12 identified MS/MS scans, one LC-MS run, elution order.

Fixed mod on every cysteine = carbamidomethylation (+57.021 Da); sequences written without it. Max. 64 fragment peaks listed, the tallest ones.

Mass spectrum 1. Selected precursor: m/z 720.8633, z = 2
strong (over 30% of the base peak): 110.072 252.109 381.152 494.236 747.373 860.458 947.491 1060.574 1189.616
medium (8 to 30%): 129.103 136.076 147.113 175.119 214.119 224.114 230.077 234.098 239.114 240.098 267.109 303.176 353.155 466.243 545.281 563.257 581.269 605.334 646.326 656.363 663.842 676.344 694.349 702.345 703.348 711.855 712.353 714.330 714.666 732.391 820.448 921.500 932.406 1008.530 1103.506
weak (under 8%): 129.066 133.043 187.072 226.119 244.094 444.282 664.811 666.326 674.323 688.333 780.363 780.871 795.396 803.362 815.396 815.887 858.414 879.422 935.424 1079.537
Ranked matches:
1. GGHELSLTTGNAGAR (confident)
Peak identities:
110.072  Imm-H
129.066  int AG
175.119  y1
224.114  a3
234.098  b3-H2O
239.114  int HE-CO
252.109  b3
267.109  int HE
303.176  y3
353.155  a4
381.152  b4
466.243  a5
494.236  b5
545.281  y6
563.257  b6-H2O
581.269  b6
646.326  y7
663.842  y13^2
676.344  b7-H2O
694.349  b7
711.855  precursor-H2O^2
712.353  precursor-NH3^2
747.373  y8
795.396  b8
860.458  y9
947.491  y10
1060.574  y11
1189.616  y12

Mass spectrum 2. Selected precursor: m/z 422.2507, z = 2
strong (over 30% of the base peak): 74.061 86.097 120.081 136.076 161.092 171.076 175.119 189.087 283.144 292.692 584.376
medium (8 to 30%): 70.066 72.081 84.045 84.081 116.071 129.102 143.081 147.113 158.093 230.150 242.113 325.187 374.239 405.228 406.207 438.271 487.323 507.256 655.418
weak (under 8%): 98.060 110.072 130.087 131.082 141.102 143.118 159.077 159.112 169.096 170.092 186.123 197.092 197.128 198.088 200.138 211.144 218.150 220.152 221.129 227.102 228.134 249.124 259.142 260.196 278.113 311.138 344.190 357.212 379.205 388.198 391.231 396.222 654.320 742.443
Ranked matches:
1. TSAPLNLK (confident)
Peak identities:
70.066  Imm-P
74.061  a1
84.081  Imm-K-NH3
86.097  Imm-L/I
129.102  y1-H2O
130.087  y1-NH3
131.082  int SA-CO
141.102  int AP-CO
147.113  y1
159.077  int SA
161.092  a2
169.096  int AP
171.076  b2-H2O
189.087  b2
200.138  int LN-CO
211.144  int PL
228.134  int LN
242.113  b3-H2O
260.196  y2
292.692  y5^2
325.187  int PLN
357.212  y3-NH3
374.239  y3
396.222  int APLN
438.271  int PLNL
487.323  y4
584.376  y5
655.418  y6
742.443  y7

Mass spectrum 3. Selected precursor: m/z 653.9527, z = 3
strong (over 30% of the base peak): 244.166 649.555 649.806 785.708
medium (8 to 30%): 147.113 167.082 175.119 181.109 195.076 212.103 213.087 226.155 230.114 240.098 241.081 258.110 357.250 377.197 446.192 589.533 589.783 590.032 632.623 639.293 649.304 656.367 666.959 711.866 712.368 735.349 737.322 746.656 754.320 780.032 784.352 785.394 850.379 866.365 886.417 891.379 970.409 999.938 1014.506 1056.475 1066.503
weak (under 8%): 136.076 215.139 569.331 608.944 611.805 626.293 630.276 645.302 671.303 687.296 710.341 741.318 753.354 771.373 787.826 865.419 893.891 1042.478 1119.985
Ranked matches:
1. ASGGLHNDM(+15.99)AVHDFDMAR (probable)
Peak identities:
175.119  y1
377.197  y3
446.192  y7^2
630.276  y17^3
632.623  precursor-CH4SO^3
639.293  y5
754.320  y6
787.826  y13^2
891.379  y7
970.409  b10

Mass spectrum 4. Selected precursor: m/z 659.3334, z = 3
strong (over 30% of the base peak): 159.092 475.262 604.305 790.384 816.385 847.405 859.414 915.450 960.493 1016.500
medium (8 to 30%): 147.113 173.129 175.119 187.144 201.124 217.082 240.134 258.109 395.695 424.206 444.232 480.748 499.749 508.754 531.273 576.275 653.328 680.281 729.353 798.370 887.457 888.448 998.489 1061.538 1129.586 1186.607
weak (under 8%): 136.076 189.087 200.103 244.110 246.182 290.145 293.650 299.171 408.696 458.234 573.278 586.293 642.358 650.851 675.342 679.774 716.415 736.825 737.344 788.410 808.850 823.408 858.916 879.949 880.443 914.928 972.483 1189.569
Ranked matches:
1. SINREESVTLGWEGKDR (confident)
Peak identities:
159.092  Imm-W
173.129  a2
175.119  y1
189.087  int ES-CO
201.124  b2
217.082  int ES
244.110  int GW
290.145  y2
293.650  y5-H2O^2
395.695  y6^2
408.696  b7^2
424.206  y7^2
458.234  b8^2
475.262  y4
480.748  y8^2
499.749  b9-H2O^2
508.754  b9^2
531.273  y9^2
586.293  y5-H2O
604.305  y5
653.328  precursor-H2O^3
729.353  b6
790.384  y6
798.370  b7-H2O
816.385  b7
847.405  y7
887.457  a8
915.450  b8
960.493  y8
998.489  b9-H2O
1016.500  b9
1061.538  y9
1129.586  b10
1186.607  b11

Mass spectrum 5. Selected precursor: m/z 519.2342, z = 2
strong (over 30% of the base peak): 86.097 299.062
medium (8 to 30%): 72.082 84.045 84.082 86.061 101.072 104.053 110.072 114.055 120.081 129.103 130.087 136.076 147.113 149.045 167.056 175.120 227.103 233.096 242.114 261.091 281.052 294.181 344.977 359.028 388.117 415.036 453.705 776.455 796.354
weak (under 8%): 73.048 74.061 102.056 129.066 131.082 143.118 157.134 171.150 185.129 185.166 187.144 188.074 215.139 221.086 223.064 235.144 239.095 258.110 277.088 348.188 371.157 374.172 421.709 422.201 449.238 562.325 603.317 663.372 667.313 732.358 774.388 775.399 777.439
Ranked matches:
1. (+42.01)-AQEM(+15.99)PEFK (confident)
Peak identities:
84.045  Imm-E-H2O
84.082  Imm-K-NH3
86.061  a1
101.072  Imm-Q
102.056  Imm-E
104.053  Imm-M
114.055  b1
120.081  Imm-F
129.103  y1-H2O
130.087  y1-NH3
147.113  y1
242.114  b2
294.181  y2
371.157  b3
453.705  y7-H2O^2
603.317  y5-CH4SO
667.313  y5
732.358  y6-CH4SO
796.354  y6
Likely co-fragmented peptide: MELTITGSGK/2 at m/z 518.77, with b2 261.091, y4 348.188, b3 374.172, y5 449.238, y6 562.325, y7 663.372, y8 776.455

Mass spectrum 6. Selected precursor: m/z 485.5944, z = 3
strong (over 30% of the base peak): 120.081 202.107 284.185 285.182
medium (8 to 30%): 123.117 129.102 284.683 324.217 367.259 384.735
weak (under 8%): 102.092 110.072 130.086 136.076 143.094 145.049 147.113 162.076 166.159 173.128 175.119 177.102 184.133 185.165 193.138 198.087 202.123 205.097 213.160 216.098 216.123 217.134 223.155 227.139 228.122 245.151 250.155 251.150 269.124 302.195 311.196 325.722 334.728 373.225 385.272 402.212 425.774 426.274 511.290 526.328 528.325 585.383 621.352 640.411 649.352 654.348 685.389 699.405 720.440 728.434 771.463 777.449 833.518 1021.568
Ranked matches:
1. FGASAPFKPLYEK (confident)
Peak identities:
120.081  Imm-F
129.102  y1-H2O
130.086  y1-NH3
136.076  Imm-Y
147.113  y1
177.102  a2
205.097  b2
511.290  y8^2
649.352  y5
654.348  y12^2
777.449  y6
1021.568  y8

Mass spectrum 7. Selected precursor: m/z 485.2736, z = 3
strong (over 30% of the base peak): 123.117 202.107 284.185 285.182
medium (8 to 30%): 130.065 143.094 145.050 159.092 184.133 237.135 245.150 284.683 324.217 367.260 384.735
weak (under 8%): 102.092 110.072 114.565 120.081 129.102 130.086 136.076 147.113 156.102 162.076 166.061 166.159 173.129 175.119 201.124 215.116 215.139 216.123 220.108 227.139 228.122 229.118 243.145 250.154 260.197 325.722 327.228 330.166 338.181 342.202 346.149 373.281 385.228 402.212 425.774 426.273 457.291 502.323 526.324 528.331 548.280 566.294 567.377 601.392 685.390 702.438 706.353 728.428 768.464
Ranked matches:
1. VHTIDWTVELLK (probable)
Peak identities:
110.072  Imm-H
129.102  y1-H2O
130.086  y1-NH3
147.113  y1
159.092  Imm-W
237.135  b2
260.197  y2
338.181  b3
373.281  y3
502.323  y4
548.280  b5-H2O
566.294  b5
601.392  y5
702.438  y6

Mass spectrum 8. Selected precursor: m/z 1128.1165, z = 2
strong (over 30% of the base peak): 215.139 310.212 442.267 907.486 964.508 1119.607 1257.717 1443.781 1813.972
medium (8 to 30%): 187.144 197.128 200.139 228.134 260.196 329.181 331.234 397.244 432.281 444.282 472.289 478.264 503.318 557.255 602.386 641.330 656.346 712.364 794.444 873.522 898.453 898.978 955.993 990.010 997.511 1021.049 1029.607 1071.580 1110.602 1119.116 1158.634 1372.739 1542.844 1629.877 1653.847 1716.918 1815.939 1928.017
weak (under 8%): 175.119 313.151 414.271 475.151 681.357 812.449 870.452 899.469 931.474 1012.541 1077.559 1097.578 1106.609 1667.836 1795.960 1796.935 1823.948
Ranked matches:
1. LTINPSSVADVEGVRDVATALK (confident)
Peak identities:
187.144  a2
197.128  b2-H2O
200.139  int IN-CO
215.139  b2
228.134  int IN
260.196  y2
310.212  b3-H2O
329.181  int TIN
331.234  y3
414.271  y4-H2O
432.281  y4
442.267  b4
503.318  y5
557.255  int PSSVAD
602.386  y6
794.444  b8-H2O
812.449  b8
873.522  y8
898.978  y18-NH3^2
907.486  y18^2
955.993  y19-NH3^2
964.508  y19^2
990.010  b20-NH3^2
1012.541  y20-NH3^2
1021.049  y20^2
1029.607  y10
1071.580  y21^2
1097.578  b11
1119.116  precursor-H2O^2
1119.607  precursor-NH3^2
1158.634  y11
1257.717  y12
1372.739  y13
1443.781  y14
1542.844  y15
1629.877  y16
1653.847  b16
1716.918  y17
1795.960  y18-H2O
1796.935  y18-NH3
1813.972  y18
1823.948  b18
1928.017  y19

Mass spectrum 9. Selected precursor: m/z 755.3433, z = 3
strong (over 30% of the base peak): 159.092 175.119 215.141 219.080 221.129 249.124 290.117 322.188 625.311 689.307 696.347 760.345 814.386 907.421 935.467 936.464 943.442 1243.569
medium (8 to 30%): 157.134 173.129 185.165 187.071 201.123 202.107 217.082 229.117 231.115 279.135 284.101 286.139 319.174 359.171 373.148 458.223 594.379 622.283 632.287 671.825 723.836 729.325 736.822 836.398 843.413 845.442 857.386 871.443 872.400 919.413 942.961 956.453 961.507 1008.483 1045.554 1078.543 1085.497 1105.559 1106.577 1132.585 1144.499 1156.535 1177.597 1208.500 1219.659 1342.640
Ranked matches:
1. ISQEVEGEALGDEFAGYM(+15.99)FR (confident)
Peak identities:
173.129  a2
175.119  y1
201.123  b2
286.139  int VEG
322.188  y2
458.223  b4
625.311  y5-CH4SO
632.287  y4
689.307  y5
696.347  y6-CH4SO
760.345  y6
843.413  y7-CH4SO
872.400  b8
907.421  y7
943.442  b9
1144.499  y10-CH4SO
1208.500  y10
Likely co-fragmented peptide: TFMGSLGEVVSAEVQSHADSGR/3 at m/z 755.36, with b2 249.124, y3 319.174, y7 729.325, y8 857.386, y9 956.453, y10 1085.497, y11 1156.535, y12 1243.569, y13 1342.640

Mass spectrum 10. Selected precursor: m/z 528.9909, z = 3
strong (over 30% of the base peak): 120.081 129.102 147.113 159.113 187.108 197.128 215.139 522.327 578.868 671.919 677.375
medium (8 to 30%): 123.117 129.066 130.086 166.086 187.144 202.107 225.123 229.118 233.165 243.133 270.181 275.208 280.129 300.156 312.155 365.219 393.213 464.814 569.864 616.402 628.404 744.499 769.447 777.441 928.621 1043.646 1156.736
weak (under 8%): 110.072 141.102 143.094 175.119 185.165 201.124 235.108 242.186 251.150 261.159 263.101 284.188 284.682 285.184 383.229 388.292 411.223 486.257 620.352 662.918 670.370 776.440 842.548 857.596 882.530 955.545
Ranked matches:
1. EISVLDALKEVLKK (confident)
Peak identities:
129.102  y1-H2O
130.086  y1-NH3
147.113  y1
159.113  int SV-CO
187.108  int SV
201.124  int IS
215.139  a2
225.123  b2-H2O
229.118  int LD
242.186  int LK
243.133  b2
275.208  y2
300.156  int LDA
312.155  b3-H2O
388.292  y3
411.223  b4-H2O
464.814  y8^2
522.327  y9^2
569.864  y10-H2O^2
578.868  y10^2
616.402  y5
628.404  y11^2
662.918  y12-H2O^2
671.919  y12^2
744.499  y6
928.621  y8
1043.646  y9
1156.736  y10

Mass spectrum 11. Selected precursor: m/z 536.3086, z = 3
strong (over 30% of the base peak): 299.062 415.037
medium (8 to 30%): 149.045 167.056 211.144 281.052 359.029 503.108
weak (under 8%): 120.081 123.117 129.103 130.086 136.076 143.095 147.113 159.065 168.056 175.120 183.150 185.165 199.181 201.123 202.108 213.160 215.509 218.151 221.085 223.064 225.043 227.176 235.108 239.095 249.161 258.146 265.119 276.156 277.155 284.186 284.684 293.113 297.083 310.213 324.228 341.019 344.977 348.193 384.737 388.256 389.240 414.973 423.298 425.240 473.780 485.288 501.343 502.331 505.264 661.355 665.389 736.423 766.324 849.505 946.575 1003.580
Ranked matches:
1. VLYEVGPIAYLIEK (probable)
Peak identities:
129.103  y1-H2O
130.086  y1-NH3
136.076  Imm-Y
147.113  y1
185.165  a2
213.160  b2
258.146  y2-H2O
276.156  y2
389.240  y3
473.780  y8^2
502.331  y4
505.264  b4
661.355  b6
665.389  y5
736.423  y6
849.505  y7
946.575  y8
1003.580  y9

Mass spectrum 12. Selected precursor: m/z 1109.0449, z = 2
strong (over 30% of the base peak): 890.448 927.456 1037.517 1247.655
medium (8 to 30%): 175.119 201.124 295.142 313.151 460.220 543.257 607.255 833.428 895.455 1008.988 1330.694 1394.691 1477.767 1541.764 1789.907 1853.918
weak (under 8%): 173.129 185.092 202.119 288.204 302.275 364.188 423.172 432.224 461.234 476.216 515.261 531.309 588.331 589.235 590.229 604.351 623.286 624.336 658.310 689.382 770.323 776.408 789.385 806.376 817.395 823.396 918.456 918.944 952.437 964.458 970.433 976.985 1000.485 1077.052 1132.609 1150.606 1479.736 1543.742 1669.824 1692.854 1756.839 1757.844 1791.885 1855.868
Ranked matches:
1. SLYPSQFM(+15.99)PIFGGSTGGWLR (confident)
Peak identities:
173.129  a2
175.119  y1
185.092  int PS
201.124  b2
288.204  y2
295.142  int PSQ-H2O
313.151  int PSQ
364.188  b3
423.172  int QFM(+15.99)
460.220  int PSQF
461.234  b4
476.216  int YPSQ
531.309  y4
588.331  y5
607.255  int PSQFM(+15.99)
624.336  y12^2
689.382  y6
776.408  y7
806.376  b7-NH3
823.396  b7
833.428  y8
890.448  y9
895.455  y17-CH4SO^2
918.456  y17-H2O^2
918.944  y17-NH3^2
927.456  y17^2
952.437  b8-H2O
970.433  b8
976.985  y18-CH4SO^2
1000.485  y18-NH3^2
1008.988  y18^2
1037.517  y10
1077.052  precursor-CH4SO^2
1150.606  y11
1247.655  y12
1330.694  y13-CH4SO
1394.691  y13
1477.767  y14-CH4SO
1541.764  y14
1669.824  y15
1692.854  y16-CH4SO
1756.839  y16
1757.844  y16+i
1789.907  y17-CH4SO
1853.918  y17

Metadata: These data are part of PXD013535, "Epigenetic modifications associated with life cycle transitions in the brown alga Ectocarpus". The sample was sourced from Ectocarpus siliculosus. Sample conditions: strain: Ec32; material: histones from isolated nuclei; extract: acid-extracted histones, SDS-PAGE gel band, protease digest. Proteins were proteolysed with trypsin. The fragmentation method was HCD, and the measurements were made on Q Exactive HF-X.